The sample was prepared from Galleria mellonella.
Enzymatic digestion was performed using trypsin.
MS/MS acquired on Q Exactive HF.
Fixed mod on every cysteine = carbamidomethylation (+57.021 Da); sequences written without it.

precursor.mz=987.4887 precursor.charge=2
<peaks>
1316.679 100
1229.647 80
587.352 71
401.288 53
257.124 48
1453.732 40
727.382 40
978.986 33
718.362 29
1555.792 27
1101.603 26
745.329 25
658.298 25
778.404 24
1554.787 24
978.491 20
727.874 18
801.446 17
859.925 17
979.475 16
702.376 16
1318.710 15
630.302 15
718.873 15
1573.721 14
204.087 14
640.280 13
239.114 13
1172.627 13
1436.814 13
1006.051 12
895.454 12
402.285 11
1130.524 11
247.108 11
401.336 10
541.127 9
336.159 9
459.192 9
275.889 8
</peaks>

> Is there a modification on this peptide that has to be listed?
No modification to report.

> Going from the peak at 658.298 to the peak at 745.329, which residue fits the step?
The gap amounts to 87.031; the matching residue is serine (S) at residue mass 87.032.

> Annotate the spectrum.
{"401.29": "y3", "587.35": "y5", "702.38": "y6", "801.45": "y7", "1172.63": "y11", "1229.65": "y12", "1316.68": "y13", "1453.73": "y14", "1554.79": "y15", "257.12": "b3", "658.30": "b6", "745.33": "b7", "718.36": "y14-H2O 2+", "239.11": "b3-H2O", "640.28": "b6-H2O", "630.30": "a6", "978.49": "p-H2O 2+", "978.99": "p-H2O 2+ iso1", "1555.79": "y15 iso1"}

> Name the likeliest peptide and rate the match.
ANAYTHSGANSVVDADLLR
Est. probability: 99%

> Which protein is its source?
Uncharacterized protein DDB_G0283357-like (LOC113509570, A0A6J1W7G9), residues 393 to 411.

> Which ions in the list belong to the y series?
y3, y5, y6, y7, y11, y12, y13, y14 and y15.

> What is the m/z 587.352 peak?
m/z 587.352: y5, the last 5 residues (ADLLR), charge 1+.

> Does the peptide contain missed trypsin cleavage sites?
Zero.